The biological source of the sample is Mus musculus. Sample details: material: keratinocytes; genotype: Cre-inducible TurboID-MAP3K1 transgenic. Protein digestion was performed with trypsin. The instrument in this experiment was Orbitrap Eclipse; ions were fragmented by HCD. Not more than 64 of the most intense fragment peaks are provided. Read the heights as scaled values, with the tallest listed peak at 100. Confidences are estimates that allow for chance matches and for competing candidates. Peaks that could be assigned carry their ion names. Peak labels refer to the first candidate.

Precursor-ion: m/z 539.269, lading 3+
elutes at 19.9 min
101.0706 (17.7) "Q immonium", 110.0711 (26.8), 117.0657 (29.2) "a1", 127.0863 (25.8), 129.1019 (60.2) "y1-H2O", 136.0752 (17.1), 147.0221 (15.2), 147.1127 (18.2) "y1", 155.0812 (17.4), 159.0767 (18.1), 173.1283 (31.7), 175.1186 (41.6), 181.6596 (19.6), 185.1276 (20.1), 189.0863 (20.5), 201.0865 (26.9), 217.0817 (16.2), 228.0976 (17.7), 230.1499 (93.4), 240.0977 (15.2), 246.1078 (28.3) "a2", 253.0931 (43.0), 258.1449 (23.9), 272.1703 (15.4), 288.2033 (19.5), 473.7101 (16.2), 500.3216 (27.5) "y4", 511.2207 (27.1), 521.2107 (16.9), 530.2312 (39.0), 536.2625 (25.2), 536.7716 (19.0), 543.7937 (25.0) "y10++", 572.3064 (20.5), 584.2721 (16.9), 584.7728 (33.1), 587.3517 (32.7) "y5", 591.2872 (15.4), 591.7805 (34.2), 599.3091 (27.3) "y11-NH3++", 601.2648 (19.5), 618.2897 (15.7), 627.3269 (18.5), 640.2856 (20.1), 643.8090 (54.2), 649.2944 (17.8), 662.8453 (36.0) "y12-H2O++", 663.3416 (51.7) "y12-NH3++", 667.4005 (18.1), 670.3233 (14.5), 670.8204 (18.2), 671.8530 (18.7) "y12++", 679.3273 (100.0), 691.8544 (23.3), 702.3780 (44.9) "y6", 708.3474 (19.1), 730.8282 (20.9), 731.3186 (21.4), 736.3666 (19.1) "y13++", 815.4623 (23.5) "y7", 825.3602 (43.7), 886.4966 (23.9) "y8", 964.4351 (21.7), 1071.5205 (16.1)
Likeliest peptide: (cam)-SEQQAEALDSPQKK
Confidence: toss-up
Other candidates: SEQQAE(cam)ALDSPQKK - long shot; SE(cam)QQAEALDSPQKK - long shot
The site of the modification is ambiguous.